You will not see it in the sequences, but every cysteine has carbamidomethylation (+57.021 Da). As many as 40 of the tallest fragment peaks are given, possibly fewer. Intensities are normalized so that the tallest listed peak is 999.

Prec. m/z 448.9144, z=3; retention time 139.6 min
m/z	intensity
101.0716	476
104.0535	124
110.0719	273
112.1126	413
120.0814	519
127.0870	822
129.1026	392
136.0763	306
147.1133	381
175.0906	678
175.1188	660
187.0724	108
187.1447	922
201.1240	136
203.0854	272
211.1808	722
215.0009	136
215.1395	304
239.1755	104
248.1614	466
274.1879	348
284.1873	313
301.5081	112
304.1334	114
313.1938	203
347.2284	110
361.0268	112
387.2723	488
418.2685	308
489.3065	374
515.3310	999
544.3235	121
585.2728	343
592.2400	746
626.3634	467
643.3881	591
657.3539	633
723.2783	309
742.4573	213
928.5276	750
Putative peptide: AMTLGEVQQLVR
Conf.: 99%
Other candidates: none close
PTMs: none
Formula: C57H101N17O18S
Theoretical neutral mass: 1343.7231 Da
Mass error: -1.3 ppm
Share of listed intensity explained: 41%
Backbone bonds with an ion: 9 of 11
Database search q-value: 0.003
Stretches of unproven order: A1-M2, G5-E6
Explained peaks: 515.3310 = y4; 928.5276 = y8; 175.0906 = a2; 175.1188 = y1; 643.3881 = y5; 387.2723 = y3; 101.0716 = Imm-Q; 626.3634 = y5-NH3; 274.1879 = y2; 585.2728 = b6-H2O; 203.0854 = b2; 742.4573 = y6; 104.0535 = Imm-M; 304.1334 = b3

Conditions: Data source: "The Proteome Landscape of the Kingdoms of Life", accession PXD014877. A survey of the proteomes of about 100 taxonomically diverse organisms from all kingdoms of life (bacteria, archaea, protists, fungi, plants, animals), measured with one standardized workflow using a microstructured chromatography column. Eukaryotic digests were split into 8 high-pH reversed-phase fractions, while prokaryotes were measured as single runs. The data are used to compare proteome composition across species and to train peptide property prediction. Protease for the digest: trypsin. MS instrument: Q Exactive | fragmentation: HCD.